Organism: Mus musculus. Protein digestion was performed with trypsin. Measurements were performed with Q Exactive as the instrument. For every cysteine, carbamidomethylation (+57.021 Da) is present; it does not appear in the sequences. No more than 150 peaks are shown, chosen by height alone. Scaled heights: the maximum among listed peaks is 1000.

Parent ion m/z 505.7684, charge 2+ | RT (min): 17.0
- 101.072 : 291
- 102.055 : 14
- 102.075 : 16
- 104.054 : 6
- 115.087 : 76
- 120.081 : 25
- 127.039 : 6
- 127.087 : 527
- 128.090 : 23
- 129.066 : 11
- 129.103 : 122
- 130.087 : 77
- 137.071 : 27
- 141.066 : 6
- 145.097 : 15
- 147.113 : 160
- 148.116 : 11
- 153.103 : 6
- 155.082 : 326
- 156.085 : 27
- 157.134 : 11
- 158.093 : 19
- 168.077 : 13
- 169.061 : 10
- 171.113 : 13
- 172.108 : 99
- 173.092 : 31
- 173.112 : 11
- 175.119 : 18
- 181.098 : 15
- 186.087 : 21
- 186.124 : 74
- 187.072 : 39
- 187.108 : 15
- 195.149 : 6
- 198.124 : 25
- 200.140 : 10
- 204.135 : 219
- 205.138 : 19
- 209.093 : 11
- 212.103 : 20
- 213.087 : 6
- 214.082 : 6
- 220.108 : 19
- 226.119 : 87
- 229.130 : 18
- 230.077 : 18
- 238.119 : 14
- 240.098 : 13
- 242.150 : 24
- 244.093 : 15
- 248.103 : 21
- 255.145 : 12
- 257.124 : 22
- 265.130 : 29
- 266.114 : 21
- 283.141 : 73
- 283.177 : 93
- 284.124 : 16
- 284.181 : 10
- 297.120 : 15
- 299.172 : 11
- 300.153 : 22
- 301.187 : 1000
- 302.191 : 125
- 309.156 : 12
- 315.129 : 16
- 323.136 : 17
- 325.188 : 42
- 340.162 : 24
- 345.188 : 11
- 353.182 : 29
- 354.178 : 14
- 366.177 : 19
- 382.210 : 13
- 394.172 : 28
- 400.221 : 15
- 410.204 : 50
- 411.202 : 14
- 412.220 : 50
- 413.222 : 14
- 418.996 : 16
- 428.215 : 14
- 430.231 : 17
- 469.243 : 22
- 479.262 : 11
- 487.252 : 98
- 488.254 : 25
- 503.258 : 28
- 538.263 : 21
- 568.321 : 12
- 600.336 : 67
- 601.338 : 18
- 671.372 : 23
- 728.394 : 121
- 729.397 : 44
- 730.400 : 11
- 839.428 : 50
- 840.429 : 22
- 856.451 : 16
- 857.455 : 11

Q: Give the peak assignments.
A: 147.11 [y1+ +K], 204.14 [y2+ +G], 301.19 [y3+ +P], 430.23 [y4+ +E], 487.25 [y5+ +G], 600.34 [y6+ +L], 671.37 [y7+ +A], 728.39 [y8+ +G], 856.45 [y9+ +Q], 155.08 [b2+ +GP], 283.14 [b3+ +Q], 340.16 [b4+ +G], 129.10 [y1-H2O+], 130.09 [y1-NH3+], 186.12 [y2-H2O+], 187.11 [y2-NH3+], 283.18 [y3-H2O+], 412.22 [y4-H2O+], 469.24 [y5-H2O+], 839.43 [y9-NH3+], 137.07 [b2-H2O+], 265.13 [b3-H2O+], 266.11 [b3-NH3+], 323.14 [b4-NH3+], 394.17 [b5-NH3+], 127.09 [a2+], 255.15 [a3+], 129.07 [int GA], 158.09 [int QG-CO], 169.06 [int GE-H2O], 171.11 [int LG], 186.09 [int QG], 187.07 [int GE], 198.12 [int PQ-CO], 226.12 [int PQ], 242.15 [int GAL], 257.12 [int QGA], 284.12 [int GEP], 299.17 [int GALG], 300.15 [int LGE], 354.18 [int PQGA], 101.07 [imm. Q], 102.06 [imm. E], 102.08 [imm. Q iso1], 128.09 [a2+ iso1], 148.12 [y1+ iso1], 156.09 [b2+ iso1], 205.14 [y2+ iso1], 284.18 [y3-H2O+ iso1], 302.19 [y3+ iso1], 413.22 [y4-H2O+ iso1], 488.25 [y5+ iso1], 601.34 [y6+ iso1], 729.40 [y8+ iso1], 730.40 [y8+ iso2], 840.43 [y9-NH3+ iso1], 857.46 [y9+ iso1]

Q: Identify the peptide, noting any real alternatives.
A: GPQGALGEPGK
Certainty: very strong